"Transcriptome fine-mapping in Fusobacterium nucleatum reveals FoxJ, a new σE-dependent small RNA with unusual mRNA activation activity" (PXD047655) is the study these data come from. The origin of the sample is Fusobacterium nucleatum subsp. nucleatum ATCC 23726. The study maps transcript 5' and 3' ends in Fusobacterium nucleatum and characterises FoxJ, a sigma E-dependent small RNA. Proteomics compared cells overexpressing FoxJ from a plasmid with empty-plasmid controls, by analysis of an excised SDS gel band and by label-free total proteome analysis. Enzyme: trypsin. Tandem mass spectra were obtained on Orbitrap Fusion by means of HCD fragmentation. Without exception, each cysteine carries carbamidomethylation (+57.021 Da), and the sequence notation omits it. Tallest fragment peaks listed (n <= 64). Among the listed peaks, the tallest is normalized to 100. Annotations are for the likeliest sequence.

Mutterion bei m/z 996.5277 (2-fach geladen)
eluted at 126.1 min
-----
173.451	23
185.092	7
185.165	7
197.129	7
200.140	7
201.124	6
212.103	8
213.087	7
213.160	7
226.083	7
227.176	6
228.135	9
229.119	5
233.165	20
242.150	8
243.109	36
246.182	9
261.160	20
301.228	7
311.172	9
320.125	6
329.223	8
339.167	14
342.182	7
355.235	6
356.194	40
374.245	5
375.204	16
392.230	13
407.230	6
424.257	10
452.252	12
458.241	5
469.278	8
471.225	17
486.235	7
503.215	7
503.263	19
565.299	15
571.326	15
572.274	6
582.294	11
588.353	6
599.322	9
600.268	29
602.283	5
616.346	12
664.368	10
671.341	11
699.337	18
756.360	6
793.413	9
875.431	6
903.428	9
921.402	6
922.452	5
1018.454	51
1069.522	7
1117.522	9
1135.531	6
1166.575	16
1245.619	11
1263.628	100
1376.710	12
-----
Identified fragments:
  233.17 a2+
  246.18 y2+
  261.16 b2+
  320.13 GFD internal
  342.18 PPF internal
  355.24 QLL internal
  356.19 LNQ internal
  375.20 b3+
  469.28 LNQL internal
  471.23 PPFE internal
  486.24 b4-NH3+
  503.22 PFEE internal
  503.26 b4+
  565.30 y5+
  588.35 a5+
  599.32 b5-NH3+
  600.27 PPFEE internal
  602.28 PFEEV internal
  616.35 b5+
  664.37 y6+
  699.34 PPFEEV internal
  793.41 y7+
  922.45 y8+
  1069.52 y9+
  1166.58 y10+
  1245.62 y11-H2O+
  1263.63 y11+
  1376.71 y12+
Possible sequences: {"FLNQLLPPFEEVGFDVK": "99%"}
Elemental formula: C96H142N20O26
Monoisotopic mass: 1991.0404 Da
Mass error: +0.2 ppm
Backbone bonds with an ion: 12 of 16
Protein's organism: Fusobacterium nucleatum
Neutral mass: 1991.041 Da
Stretches of unproven order: F1-L2, G13-D15, V16-K17